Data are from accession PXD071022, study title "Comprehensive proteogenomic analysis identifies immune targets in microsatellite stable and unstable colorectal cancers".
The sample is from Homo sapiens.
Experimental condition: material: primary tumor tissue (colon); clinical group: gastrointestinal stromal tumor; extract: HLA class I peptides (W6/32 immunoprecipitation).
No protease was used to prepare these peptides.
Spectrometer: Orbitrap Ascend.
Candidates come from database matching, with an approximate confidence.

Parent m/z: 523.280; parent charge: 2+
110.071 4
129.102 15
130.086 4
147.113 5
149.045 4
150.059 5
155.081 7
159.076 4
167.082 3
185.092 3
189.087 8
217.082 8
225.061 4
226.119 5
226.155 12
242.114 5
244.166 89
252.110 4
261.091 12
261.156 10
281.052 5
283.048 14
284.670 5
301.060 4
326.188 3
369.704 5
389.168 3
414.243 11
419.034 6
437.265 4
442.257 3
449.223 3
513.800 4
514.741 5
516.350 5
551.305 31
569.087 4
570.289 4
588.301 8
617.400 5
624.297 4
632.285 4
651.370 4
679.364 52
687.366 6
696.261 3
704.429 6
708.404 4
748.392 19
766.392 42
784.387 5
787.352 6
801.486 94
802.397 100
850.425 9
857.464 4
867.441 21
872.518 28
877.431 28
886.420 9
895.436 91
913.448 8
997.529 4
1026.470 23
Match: STAEKAVDPK
Est. probability: 0.99
Modified residues: none | Theoretical neutral mass: 1044.5451 Da | Source protein: Serine/threonine-protein kinase RIO3 (RIOK3, O14730) | Location: 227-236 | Species: Homo sapiens
Annotation: 802.397 -> b8; 244.166 -> y2; 129.102 -> y1-H2O; 226.155 -> y2-H2O; 189.087 -> b2; 588.301 -> b6; 687.366 -> b7; 784.387 -> b8-H2O; 147.113 -> y1; 242.114 -> b3-H2O; 857.464 -> y8; 130.086 -> y1-NH3; 570.289 -> b6-H2O; 389.168 -> b4